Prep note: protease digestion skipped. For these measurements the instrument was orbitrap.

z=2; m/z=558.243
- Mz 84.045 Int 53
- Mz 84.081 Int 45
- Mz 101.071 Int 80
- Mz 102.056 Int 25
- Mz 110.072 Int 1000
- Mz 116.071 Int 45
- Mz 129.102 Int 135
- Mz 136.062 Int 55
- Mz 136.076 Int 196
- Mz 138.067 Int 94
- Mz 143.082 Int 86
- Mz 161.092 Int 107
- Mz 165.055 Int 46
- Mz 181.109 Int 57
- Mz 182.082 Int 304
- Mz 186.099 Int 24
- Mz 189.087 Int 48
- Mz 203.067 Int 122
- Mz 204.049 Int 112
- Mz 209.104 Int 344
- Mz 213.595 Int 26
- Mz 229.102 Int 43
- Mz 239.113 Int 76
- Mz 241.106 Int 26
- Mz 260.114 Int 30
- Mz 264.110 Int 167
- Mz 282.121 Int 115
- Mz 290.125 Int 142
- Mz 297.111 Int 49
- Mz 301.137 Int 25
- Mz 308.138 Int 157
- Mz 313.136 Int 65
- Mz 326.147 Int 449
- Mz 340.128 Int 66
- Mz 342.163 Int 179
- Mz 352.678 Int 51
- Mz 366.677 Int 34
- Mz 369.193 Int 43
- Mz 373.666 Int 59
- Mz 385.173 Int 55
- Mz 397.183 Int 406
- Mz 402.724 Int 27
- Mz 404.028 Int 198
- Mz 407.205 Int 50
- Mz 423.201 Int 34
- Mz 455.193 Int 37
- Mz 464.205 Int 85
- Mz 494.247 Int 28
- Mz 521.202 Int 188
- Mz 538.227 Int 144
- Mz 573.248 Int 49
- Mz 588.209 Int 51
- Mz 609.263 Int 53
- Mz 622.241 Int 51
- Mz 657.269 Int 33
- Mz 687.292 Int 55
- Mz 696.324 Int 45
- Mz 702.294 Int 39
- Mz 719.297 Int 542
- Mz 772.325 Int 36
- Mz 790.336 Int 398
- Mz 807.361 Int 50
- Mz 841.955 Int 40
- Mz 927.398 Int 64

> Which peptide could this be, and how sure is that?
STHAPTHSDY
Posterior probability: 0.99

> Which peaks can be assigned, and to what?
182.082 [y1], 297.111 [y2], 521.202 [y4], 622.241 [y5], 719.297 [y6], 790.336 [y7], 927.398 [y8], 464.205 [y8^2], 189.087 [b2], 326.147 [b3], 397.183 [b4], 366.677 [b7^2], 772.325 [y7-H2O], 455.193 [y8-H2O^2], 308.138 [b3-H2O], 161.092 [a2], 181.109 [internal HA-CO], 203.067 [internal SD], 209.104 [internal HA], 239.113 [internal TH], 340.128 [internal HSD], 407.205 [internal THAP], 423.201 [internal PTHS], 538.227 [internal PTHSD], 110.072 [imm(H)], 136.076 [imm(Y)]

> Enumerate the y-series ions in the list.
y1, y2, y4, y5, y6, y7 and y8.

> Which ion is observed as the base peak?
For m/z 110.072, the assignment is imm(H): the immonium ion of histidine.

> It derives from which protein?
Poly [ADP-ribose] polymerase 2 (PARP2, Q9UGN5), residues 388 to 397.

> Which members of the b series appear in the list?
b2, b3, b4 and b7.